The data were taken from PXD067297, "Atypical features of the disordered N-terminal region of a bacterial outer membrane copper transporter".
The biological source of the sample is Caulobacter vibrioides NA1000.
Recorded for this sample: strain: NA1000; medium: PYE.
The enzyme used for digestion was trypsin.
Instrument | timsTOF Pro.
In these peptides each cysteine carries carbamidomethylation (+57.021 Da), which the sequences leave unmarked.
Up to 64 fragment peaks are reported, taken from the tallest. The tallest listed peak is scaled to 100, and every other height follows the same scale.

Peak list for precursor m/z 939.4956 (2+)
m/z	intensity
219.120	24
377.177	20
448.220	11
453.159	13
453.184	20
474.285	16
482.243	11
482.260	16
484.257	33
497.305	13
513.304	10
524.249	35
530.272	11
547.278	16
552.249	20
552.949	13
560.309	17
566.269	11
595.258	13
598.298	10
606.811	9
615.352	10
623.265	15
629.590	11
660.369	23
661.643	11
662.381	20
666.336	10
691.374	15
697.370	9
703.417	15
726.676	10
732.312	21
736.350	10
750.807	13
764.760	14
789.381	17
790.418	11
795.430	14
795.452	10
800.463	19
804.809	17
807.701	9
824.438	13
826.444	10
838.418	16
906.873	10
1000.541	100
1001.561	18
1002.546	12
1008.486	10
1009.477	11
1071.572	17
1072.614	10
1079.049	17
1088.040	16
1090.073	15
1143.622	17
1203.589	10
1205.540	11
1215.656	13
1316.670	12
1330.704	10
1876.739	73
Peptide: VYSMAIAAAEAPGLVTGTR
How sure: tentative, 60%
Also possible: none in contention
Annotated peaks: y10 (1000.541); b5 (552.249); y8 (800.463); y11 (1071.572); y7 (703.417)